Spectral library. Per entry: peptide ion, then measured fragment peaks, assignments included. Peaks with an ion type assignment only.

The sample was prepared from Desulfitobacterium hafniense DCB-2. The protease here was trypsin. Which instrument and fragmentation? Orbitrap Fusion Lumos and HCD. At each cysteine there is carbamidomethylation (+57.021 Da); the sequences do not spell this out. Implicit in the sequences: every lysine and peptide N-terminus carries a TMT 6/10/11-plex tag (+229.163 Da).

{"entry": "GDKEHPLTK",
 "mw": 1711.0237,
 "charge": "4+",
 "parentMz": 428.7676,
 "mz": [110.073,183.151,211.147,215.142,230.173,235.122,286.706,287.195,312.196,335.233,342.536,344.239,374.887,376.281,380.247,402.224,444.770,459.320,477.330,487.315,504.295,513.300,572.405,590.416,669.459,687.470,759.488,860.536,888.532],
 "intensity": [35.08,41.65,8.65,1.15,33.15,1.74,1.02,1.57,1.70,4.48,6.85,3.85,1.17,26.29,12.67,16.98,91.70,4.54,100.00,5.58,1.74,57.23,5.57,37.45,1.15,11.24,1.05,2.28,3.00],
 "ion": ["H immonium","int(PL-CO)","int(PL)","int(LT)","intact tag","int(HP)","y3-H2O++","b1","int(PLT)","y4-H2O++","b5+++","y4++","b6+++","y1","b3++","b2","b4++","y2-H2O","y2","int(KE)","b5-H2O++","b5++","y3-H2O","y3","y4-H2O","y4","b3","a4","b4"]}
Assignment confidence: 0.99

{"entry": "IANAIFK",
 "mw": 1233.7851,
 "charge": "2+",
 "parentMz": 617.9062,
 "mz": [120.082,230.172,257.127,299.174,315.263,343.258,370.212,376.280,386.300,414.296,500.345,523.350,528.340,571.382,599.378,636.435,684.467,707.473,712.463,821.516,859.532,892.554],
 "intensity": [1.57,100.00,6.72,2.04,23.99,27.30,2.18,20.57,3.38,15.06,4.07,24.73,20.01,8.22,24.02,8.51,3.92,5.73,12.25,5.29,2.90,9.81],
 "ion": ["F immonium","intact tag","int(ANA)","int(NAI)","a1","b1","int(ANAI)","y1","a2","b2","a3","y2","b3","a4","b4","y3","a5","y4","b5","y5","b6","y6"]}
Assignment confidence: 0.99

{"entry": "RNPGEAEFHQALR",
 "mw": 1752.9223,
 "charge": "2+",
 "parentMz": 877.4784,
 "mz": [110.072,112.088,158.094,175.121,266.128,386.275,500.319,771.434,868.964,983.519,1130.584,1254.634,1267.649,1368.677],
 "intensity": [51.42,16.63,13.93,49.72,18.58,28.96,17.87,24.99,100.00,59.79,26.67,98.97,29.50,45.33],
 "ion": ["H immonium","R-NH3 immonium","y1-NH3","y1","int(HQ)","b1","b2","y6","p-NH3++","b7","b8","y11","b9","y12"]}
Assignment confidence: 0.99